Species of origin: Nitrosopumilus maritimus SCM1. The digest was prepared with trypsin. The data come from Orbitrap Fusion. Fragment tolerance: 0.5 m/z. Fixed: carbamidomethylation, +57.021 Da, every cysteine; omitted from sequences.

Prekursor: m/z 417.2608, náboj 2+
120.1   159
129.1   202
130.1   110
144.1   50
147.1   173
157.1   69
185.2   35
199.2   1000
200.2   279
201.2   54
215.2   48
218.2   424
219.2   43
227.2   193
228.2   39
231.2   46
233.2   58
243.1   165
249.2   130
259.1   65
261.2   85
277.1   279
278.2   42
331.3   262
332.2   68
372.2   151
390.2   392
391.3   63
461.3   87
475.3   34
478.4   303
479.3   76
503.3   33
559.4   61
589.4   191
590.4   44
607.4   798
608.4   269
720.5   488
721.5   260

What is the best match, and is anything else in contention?
LLEFLAK
Posterior probability: 99%

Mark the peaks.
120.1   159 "imm(F)"
129.1   202 "y1-H2O"
130.1   110 "none"
144.1   50 "none"
147.1   173 "y1"
157.1   69 "none"
185.2   35 "none"
199.2   1000 "a2"
200.2   279 "none"
201.2   54 "none"
215.2   48 "none"
218.2   424 "y2"
219.2   43 "none"
227.2   193 "b2"
228.2   39 "none"
231.2   46 "none"
233.2   58 "none"
243.1   165 "none"
249.2   130 "none"
259.1   65 "none"
261.2   85 "none"
277.1   279 "none"
278.2   42 "none"
331.3   262 "y3"
332.2   68 "none"
372.2   151 "none"
390.2   392 "none"
391.3   63 "none"
461.3   87 "y4-NH3"
475.3   34 "a4"
478.4   303 "y4"
479.3   76 "y4 isotope"
503.3   33 "b4"
559.4   61 "none"
589.4   191 "y5-H2O"
590.4   44 "none"
607.4   798 "y5"
608.4   269 "y5 isotope"
720.5   488 "y6"
721.5   260 "y6 isotope"